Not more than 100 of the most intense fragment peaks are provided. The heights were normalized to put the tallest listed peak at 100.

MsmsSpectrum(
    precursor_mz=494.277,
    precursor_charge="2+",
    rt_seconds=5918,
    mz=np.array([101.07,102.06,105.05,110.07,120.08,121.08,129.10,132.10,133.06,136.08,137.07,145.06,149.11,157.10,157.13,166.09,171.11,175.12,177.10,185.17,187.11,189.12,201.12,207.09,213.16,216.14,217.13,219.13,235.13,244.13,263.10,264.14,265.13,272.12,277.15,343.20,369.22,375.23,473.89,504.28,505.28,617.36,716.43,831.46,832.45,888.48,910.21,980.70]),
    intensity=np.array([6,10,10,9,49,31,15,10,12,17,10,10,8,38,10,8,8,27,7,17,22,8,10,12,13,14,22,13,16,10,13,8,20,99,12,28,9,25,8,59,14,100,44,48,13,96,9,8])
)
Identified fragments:
175.12 → y_1
375.23 → y_3
504.28 → y_4
617.36 → y_5
716.43 → y_6
831.46 → y_7
888.48 → y_8
157.10 → b_2
272.12 → b_3
129.10 → a_2
244.13 → a_3
185.17 → internal-VI-CO
201.12 → internal-SI
213.16 → internal-VI
102.06 → imm. E
Proposed peptides:
#1 VGDVIESIR, confident
PTMs: none | Formula: C42H74N12O15 | Backbone bonds with an ion: 7 of 8 | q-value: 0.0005 | Measured neutral mass: 986.539 Da | Stretches of unproven order: S7-I8

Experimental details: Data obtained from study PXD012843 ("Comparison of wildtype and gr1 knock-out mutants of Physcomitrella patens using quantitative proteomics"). The origin of the sample is Physcomitrium patens. Sample conditions: material: protonema; treatment: high light; time: 1 h; mixed genotypes: wild type background (plastid roGFP2 sensor line) and gr1 knockout. Protease for the digest: trypsin. Data were collected with HCD fragmentation on Q Exactive.